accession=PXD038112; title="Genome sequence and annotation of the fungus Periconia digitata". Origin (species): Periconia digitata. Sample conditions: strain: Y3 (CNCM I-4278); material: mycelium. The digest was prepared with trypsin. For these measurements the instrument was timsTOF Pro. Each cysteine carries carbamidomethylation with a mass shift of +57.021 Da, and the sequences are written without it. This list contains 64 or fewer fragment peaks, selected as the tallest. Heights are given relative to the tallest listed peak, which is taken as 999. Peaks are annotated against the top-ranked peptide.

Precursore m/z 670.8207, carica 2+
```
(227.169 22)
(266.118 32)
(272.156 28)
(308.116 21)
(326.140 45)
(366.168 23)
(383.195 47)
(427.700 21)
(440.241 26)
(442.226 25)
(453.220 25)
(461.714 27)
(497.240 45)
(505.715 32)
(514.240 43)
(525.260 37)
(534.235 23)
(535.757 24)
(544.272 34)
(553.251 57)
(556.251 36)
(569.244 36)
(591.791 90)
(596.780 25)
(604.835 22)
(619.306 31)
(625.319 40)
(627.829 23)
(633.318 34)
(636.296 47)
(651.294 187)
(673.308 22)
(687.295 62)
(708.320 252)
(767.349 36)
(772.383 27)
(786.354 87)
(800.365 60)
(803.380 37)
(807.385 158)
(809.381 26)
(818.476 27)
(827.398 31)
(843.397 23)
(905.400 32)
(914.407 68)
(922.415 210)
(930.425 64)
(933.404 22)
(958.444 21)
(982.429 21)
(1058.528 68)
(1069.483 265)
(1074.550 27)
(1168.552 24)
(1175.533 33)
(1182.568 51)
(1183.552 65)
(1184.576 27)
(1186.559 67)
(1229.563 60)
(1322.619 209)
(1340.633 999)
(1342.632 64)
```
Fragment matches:
mz,ion
272.156,b3+
366.168,y3-NH3+
383.195,y3+
461.714,y8++
514.240,y4+
591.791,y10++
633.318,b6+
651.294,y5+
708.320,y6+
807.385,y7+
809.381,b8-H2O+
827.398,b8+
905.400,y8-NH3+
922.415,y8+
958.444,b9+
1069.483,y9+
1168.552,b11-NH3+
1182.568,y10+
1340.633,p+
Top candidate: ASLFDVGHMVQH
Confidence: almost certain, 99%
Runners-up: nothing close
Modified residues: none | Mass error: -5.6 ppm | Intensity explained: 57% | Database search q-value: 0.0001 | Source protein: Aminomethyltransferase (PDIGIT_LOCUS7318, A0A9W4UDL8) | Residues: 153-164 | Neutral mass: 1339.627 Da | Order not shown by the fragments: A1-S2, V10-H12